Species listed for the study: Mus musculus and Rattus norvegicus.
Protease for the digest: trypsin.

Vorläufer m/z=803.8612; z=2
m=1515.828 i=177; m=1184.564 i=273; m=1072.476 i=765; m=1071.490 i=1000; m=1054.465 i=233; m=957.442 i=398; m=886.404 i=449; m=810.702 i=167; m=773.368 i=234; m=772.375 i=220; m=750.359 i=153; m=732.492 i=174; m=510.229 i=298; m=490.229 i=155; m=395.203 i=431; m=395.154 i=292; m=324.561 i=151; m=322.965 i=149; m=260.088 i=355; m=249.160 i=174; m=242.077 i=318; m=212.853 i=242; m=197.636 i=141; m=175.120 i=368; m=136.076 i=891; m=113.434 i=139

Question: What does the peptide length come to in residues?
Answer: A total of 14 residues.

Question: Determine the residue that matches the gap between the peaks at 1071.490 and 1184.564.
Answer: Between the peaks lies a gap of 113.074, matching leucine or isoleucine (L/I), for which the residue mass is 113.084.

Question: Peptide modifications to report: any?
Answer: No modification to report.

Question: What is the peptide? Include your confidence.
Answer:
1) GSDYINANYVDGYR (confidence 99%)

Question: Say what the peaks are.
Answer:
1071.49  y9
136.08  Imm-Y
886.40  y7
395.20  y3
957.44  y8
175.12  y1
260.09  b3
242.08  b3-H2O
510.23  y4
1184.56  y10
1054.47  y9-NH3

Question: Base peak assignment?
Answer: Ion y9 is the peak at m/z 1071.490: the last 9 residues (NANYVDGYR), charge 1+.

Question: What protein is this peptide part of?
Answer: Receptor-type tyrosine-protein phosphatase S (Ptprs, B0V2N1, Mus musculus), residues 1402 to 1415; it is shared, with other genes numbering 3.